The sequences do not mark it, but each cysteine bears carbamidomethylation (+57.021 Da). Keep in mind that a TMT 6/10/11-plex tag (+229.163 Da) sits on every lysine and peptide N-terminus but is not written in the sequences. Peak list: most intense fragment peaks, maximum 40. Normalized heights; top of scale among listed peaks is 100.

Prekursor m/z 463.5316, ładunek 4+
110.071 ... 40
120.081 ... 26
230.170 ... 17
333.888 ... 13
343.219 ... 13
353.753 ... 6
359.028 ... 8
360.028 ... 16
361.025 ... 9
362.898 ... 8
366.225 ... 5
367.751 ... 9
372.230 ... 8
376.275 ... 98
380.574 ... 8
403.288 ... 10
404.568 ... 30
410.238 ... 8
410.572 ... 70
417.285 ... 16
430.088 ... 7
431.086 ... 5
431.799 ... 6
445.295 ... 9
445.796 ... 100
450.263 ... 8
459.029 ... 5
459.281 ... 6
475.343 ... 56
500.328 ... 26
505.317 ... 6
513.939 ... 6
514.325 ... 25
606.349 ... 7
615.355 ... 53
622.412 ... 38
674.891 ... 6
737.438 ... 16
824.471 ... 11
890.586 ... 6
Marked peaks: 376.28 is y1, 475.34 is y2, 622.41 is y3, 737.44 is y4, 824.47 is y5, 367.75 is b2²⁺, 417.29 is b3²⁺, 890.59 is b4, 445.80 is b4²⁺, 514.33 is b5²⁺, 343.22 is b5³⁺, 372.23 is b6³⁺, 615.36 is b7²⁺, 410.57 is b7³⁺, 505.32 is b5-H2O²⁺, 606.35 is b7-H2O²⁺, 459.03 is p-H2O⁴⁺, 110.07 is H immonium, 120.08 is F immonium, 230.17 is cleaved tag, 459.28 is p-H2O⁴⁺ M+1
Putative IDs: {"KFVGHSDFVK": 0.99}
Modified residues: only the fixed ones
Molecular formula: C79[13C]12H142N17[15N]3O20
Precursor error: -2.7 ppm
Matched intensity: 76%
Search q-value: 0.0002
Species: Chaetomium thermophilum

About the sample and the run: Origin (species): Thermochaetoides thermophila. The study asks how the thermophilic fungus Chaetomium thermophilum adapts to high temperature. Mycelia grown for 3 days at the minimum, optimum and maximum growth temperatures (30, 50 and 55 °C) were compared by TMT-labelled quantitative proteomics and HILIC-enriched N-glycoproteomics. Sample conditions: strain: CGMCC 3.17990; material: mycelium; medium: CCM medium; time: 3 days growth; temperature: 30, 50 and 55 °C mixed in one TMT set; fraction: 3. Enzymatic digestion was performed using trypsin. Note that the data were acquired on Q Exactive Plus with HCD fragmentation.